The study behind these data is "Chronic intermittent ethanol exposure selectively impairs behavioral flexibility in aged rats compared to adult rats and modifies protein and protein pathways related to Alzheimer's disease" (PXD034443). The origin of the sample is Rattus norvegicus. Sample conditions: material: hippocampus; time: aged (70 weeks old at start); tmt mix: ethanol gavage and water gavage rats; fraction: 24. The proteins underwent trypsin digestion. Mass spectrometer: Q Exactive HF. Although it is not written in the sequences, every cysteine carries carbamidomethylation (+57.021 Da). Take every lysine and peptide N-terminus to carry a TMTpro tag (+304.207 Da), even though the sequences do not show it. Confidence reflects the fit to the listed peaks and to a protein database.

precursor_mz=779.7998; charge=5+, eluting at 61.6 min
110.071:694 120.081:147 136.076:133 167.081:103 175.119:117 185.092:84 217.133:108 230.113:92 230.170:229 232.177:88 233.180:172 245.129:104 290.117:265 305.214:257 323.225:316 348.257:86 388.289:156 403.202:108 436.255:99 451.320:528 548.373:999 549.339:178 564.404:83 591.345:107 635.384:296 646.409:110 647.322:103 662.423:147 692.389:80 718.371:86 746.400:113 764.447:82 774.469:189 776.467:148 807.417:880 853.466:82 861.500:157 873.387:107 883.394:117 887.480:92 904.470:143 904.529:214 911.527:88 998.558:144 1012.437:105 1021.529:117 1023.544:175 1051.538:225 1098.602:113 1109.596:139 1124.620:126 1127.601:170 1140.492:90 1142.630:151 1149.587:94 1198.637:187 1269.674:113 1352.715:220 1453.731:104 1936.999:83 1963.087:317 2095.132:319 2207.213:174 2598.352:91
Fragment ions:
451.32 → y1 +K
548.37 → y2 +P
764.45 → y4 +SE
861.50 → y5 +P
2095.13 → b10
120.08 → imm F
136.08 → imm Y
305.21 → tag ion
Proposed peptides: {"YKDSAQKDDMIFEDCGSMPSEPK": "low, 60%"}
Observed mass: 3893.963 Da